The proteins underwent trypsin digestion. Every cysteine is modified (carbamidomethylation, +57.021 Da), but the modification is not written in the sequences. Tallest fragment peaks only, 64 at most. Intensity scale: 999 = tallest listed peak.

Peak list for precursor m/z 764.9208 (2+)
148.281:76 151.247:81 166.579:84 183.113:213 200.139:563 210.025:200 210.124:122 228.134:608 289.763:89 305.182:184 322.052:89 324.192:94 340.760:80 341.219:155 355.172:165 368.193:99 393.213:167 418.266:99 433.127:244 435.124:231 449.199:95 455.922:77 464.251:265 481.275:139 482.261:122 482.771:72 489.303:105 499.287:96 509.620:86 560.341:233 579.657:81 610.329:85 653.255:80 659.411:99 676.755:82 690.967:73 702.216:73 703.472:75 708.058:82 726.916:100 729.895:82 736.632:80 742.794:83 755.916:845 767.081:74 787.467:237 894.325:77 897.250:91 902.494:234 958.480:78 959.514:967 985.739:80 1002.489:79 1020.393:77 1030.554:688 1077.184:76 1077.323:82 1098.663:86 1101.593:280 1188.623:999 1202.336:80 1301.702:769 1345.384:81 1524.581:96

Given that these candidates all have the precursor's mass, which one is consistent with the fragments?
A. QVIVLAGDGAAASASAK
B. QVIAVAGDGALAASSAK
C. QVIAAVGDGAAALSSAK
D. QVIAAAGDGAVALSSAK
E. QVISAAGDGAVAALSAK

Candidate E. b and y ions matched: 5 for A, 5 for B, 5 for C, 5 for D and 15 for E.

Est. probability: 99%
Assignments:
* 200.139 = a2
* 210.124 = b2-H2O
* 228.134 = b2
* 305.182 = y3
* 324.192 = b3-NH3
* 341.219 = b3
* 418.266 = y4
* 481.275 = b5-H2O
* 482.261 = b5-NH3
* 489.303 = y5
* 499.287 = b5
* 560.341 = y6
* 659.411 = y7
* 755.916 = prec-H2O^2
* 787.467 = y9
* 902.494 = y10
* 959.514 = y11
* 1030.554 = y12
* 1101.593 = y13
* 1188.623 = y14
* 1301.702 = y15